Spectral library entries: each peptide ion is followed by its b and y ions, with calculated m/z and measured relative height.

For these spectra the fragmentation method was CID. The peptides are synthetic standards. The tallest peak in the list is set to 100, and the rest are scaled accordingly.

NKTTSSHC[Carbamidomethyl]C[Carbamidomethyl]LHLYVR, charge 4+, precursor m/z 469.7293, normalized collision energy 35
175.119[3%] y1+
243.145[5%] b2+
274.187[5%] y2+
275.671[5%] y4++
344.193[5%] b3+
378.685[2%] b7++
397.174[1%] b10+++
419.871[12%] y9+++
437.251[40%] y3+
442.861[18%] b11+++
445.241[2%] b4+
448.882[9%] y10+++
458.701[7%] b8++
477.892[5%] y11+++
480.758[4%] y7++
511.575[20%] y12+++
532.273[2%] b5+
534.910[2%] b13+++
538.716[2%] b9++
545.257[100%] y13+++
550.335[23%] y4+
560.773[19%] y8++
567.933[2%] b14+++
587.956[13%] y14+++
595.258[6%] b10++
619.305[3%] b6+
629.303[10%] y9++
663.788[10%] b11++
672.819[6%] y10++
687.394[4%] y5+
716.335[13%] y11++
766.858[2%] y12++
800.478[1%] y6+
817.382[1%] y13++

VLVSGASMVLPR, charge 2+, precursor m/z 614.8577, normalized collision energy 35
175.119[3%] y1+
213.160[22%] b2+
272.172[76%] y2+
312.228[15%] b3+
385.256[78%] y3+
387.221[9%] y7++
399.260[21%] b4+
415.731[5%] y8++
456.282[15%] b5+
459.247[6%] y9++
484.324[68%] y4+
508.781[100%] y10++
527.319[28%] b6+
565.324[13%] y11++
702.397[60%] y6+
745.391[27%] b8+
773.434[15%] y7+
830.455[59%] y8+
844.460[62%] b9+
917.487[74%] y9+
957.544[77%] b10+
1016.556[33%] y10+
1054.597[4%] b11+

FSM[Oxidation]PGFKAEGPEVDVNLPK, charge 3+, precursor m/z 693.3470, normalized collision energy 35
244.166[2%] y2+
382.143[6%] b3+
505.779[6%] y9++
506.234[4%] b9++
534.290[6%] y10++
570.361[2%] y5+
647.792[4%] b12++
683.286[2%] b6+
685.388[5%] y6+
754.840[2%] b14++
771.912[2%] y14++
784.456[4%] y7+
800.422[2%] y15++
848.949[100%] y16++
913.499[1%] y8+
917.938[3%] b17++
922.467[5%] y17++
966.464[1%] b18++
1010.552[2%] y9+
1011.460[4%] b9+
1067.573[3%] y10+
1068.482[4%] b10+

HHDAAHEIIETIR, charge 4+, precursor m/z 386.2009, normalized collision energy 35
175.119[11%] y1+
195.580[4%] b3++
231.098[2%] b4++
266.617[3%] b5++
275.125[2%] b2+
288.203[8%] y2+
304.475[21%] b8+++
316.192[5%] y5++
335.146[7%] b6++
342.170[7%] b9+++
372.734[8%] y6++
390.152[2%] b3+
399.668[32%] b7++
418.867[2%] b11+++
456.210[100%] b8++
512.752[27%] b9++
518.293[22%] y4+
532.226[2%] b5+
577.273[16%] b10++
627.797[2%] b11++
631.377[5%] y5+

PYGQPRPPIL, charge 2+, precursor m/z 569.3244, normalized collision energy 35
261.123[17%] b2+
318.145[7%] b3+
439.292[15%] y4+
446.203[45%] b4+
447.235[10%] b8++
503.777[43%] b9++
520.798[2%] y9++
543.256[1%] b5+
595.393[2%] y5+
692.445[100%] y6+
699.357[12%] b6+
820.504[7%] y7+
877.525[50%] y8+
1006.547[6%] b9+
1040.589[8%] y9+

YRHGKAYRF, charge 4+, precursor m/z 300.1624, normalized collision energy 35
160.589[1%] b2++
166.086[10%] y1+
214.787[29%] b5+++
229.119[32%] b3++
238.466[3%] b6+++
243.129[2%] y3++
257.630[3%] b4++
278.648[6%] y4++
292.821[3%] b7+++
293.493[94%] y7+++
320.172[24%] b2+
322.187[43%] y2+
342.695[4%] y5++
345.526[100%] y8+++
357.196[4%] b6++
371.206[37%] y6++
438.727[1%] b7++
439.735[20%] y7++
457.231[3%] b3+
485.251[16%] y3+
514.252[2%] b4+
556.288[9%] y4+

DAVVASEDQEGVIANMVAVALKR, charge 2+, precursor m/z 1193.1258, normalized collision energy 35
385.208[4%] b4+
416.298[5%] y3+
456.245[6%] b5+
487.335[22%] y4+
543.277[3%] b6+
586.404[12%] y5+
593.360[3%] y11++
642.895[7%] y12++
657.441[33%] y6+
671.405[2%] y13++
672.320[3%] b7+
756.509[20%] y7+
787.347[6%] b8+
799.956[10%] y15++
857.469[7%] y16++
887.549[22%] y8+
915.405[10%] b9+
921.991[8%] y17++
965.507[25%] y18++
1001.592[75%] y9+
1044.448[19%] b10+
1050.560[32%] y20++
1072.630[100%] y10+
1100.094[12%] y21++
1101.469[15%] b11+
1106.070[5%] b22++
1135.612[48%] y22++
1185.714[51%] y11+
1200.538[8%] b12+
1284.782[16%] y12+
1313.622[10%] b13+
1341.803[75%] y13+
1384.659[5%] b14+
1470.846[24%] y14+
1498.702[2%] b15+
1598.905[41%] y15+
1629.742[7%] b16+
1713.932[15%] y16+
1728.811[7%] b17+
1799.848[4%] b18+
1842.974[5%] y17+
1898.916[4%] b19+
1930.006[12%] y18+
1969.953[2%] b20+

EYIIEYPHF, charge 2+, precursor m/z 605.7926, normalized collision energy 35
293.113[15%] b2+
303.145[19%] y2+
346.656[1%] y5++
400.198[25%] y3+
403.198[8%] y6++
406.197[20%] b3+
459.740[11%] y7++
519.281[11%] b4+
523.253[36%] b8++
541.271[2%] y8++
563.261[100%] y4+
648.324[13%] b5+
692.304[88%] y5+
805.388[62%] y6+
811.387[4%] b6+
918.472[16%] y7+
1045.499[6%] b8+

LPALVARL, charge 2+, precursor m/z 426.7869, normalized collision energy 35
211.144[10%] b2+
282.181[10%] b3+
288.203[2%] y2+
359.240[12%] y3+
361.240[9%] b7++
370.245[100%] y7++
395.265[12%] b4+
458.309[23%] y4+
494.334[4%] b5+
571.393[13%] y5+
642.430[31%] y6+
739.482[7%] y7+

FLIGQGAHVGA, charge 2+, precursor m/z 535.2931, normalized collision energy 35
246.145[4%] y3+
261.160[64%] b2+
320.164[2%] y7++
374.244[15%] b3+
383.204[13%] y4+
405.217[46%] y9++
412.724[2%] b8++
431.265[6%] b4+
454.241[7%] y5+
461.759[14%] y10++
490.769[67%] b10++
511.262[29%] y6+
559.324[9%] b5+
616.345[3%] b6+
639.321[10%] y7+
687.382[5%] b7+
696.342[83%] y8+
809.426[100%] y9+
824.441[8%] b8+
922.510[2%] y10+
923.510[2%] b9+
980.531[1%] b10+

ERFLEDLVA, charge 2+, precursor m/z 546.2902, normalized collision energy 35
189.123[2%] y2+
452.232[9%] b7++
501.766[100%] b8++
675.346[2%] b5+
903.457[12%] b7+

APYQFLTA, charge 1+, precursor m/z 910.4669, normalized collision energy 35
332.160[2%] b3+
451.255[4%] y4+
460.219[23%] b4+
579.314[10%] y5+
607.287[30%] b5+
720.372[100%] b6+
742.377[3%] y6+
821.419[36%] b7+
839.430[4%] y7+

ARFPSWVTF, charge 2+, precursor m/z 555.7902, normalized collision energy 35
166.086[8%] y1+
228.146[2%] b2+
267.134[50%] y2+
366.202[5%] y3+
373.193[2%] b6++
375.214[4%] b3+
422.727[13%] b7++
472.267[4%] b4+
473.251[100%] b8++
520.272[3%] y8++
736.366[4%] y6+
745.378[14%] b6+
844.446[78%] b7+
883.435[4%] y7+
945.494[26%] b8+

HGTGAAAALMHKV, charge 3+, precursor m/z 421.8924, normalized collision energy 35
148.571[15%] b3++
195.088[8%] b2+
246.181[27%] y2+
248.119[4%] b6++
257.644[12%] y4++
283.638[35%] b7++
296.135[4%] b3+
314.186[31%] y5++
319.156[38%] b8++
349.705[42%] y6++
353.157[8%] b4+
375.698[15%] b9++
383.240[73%] y3+
385.223[58%] y7++
456.260[23%] y9++
484.771[8%] y10++
495.231[81%] b6+
509.748[38%] b11++
514.281[100%] y4+
535.295[15%] y11++
563.805[46%] y12++
566.268[81%] b7+
573.795[58%] b12++
627.365[65%] y5+
637.305[73%] b8+
698.402[35%] y6+
750.389[12%] b9+
769.439[12%] y7+
881.430[12%] b10+